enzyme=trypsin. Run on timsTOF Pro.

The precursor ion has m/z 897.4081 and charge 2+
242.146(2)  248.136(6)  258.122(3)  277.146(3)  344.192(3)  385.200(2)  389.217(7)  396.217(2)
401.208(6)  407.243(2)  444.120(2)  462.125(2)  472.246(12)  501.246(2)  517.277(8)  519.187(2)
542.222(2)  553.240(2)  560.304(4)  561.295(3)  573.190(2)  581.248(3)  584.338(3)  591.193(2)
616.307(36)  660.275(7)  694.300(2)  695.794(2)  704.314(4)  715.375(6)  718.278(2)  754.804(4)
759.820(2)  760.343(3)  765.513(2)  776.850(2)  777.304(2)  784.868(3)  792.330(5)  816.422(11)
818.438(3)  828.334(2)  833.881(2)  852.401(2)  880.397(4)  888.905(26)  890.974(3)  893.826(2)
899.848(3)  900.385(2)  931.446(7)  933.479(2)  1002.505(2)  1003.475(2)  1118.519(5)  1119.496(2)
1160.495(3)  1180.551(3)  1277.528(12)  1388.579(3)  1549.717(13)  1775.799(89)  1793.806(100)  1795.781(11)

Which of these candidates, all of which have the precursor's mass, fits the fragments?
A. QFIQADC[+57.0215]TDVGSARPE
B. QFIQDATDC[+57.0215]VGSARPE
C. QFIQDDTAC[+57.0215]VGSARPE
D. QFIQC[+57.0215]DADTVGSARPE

D

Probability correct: 99%
Assignments:
* 248.136 = a_2
* 258.122 = b_2-H2O
* 389.217 = b_3
* 401.208 = y_3
* 462.125 = int. C[+57.0215]DAD
* 472.246 = y_4
* 517.277 = b_4
* 616.307 = y_6
* 660.275 = b_5-NH3
* 694.300 = y_13-H2O(2+)
* 715.375 = y_7
* 792.330 = b_6
* 816.422 = y_8
* 888.905 = precursor-NH3(2+)
* 931.446 = y_9
* 1160.495 = b_10-H2O
* 1277.528 = y_12
* 1388.579 = y_13-NH3
* 1549.717 = b_14
* 1793.806 = precursor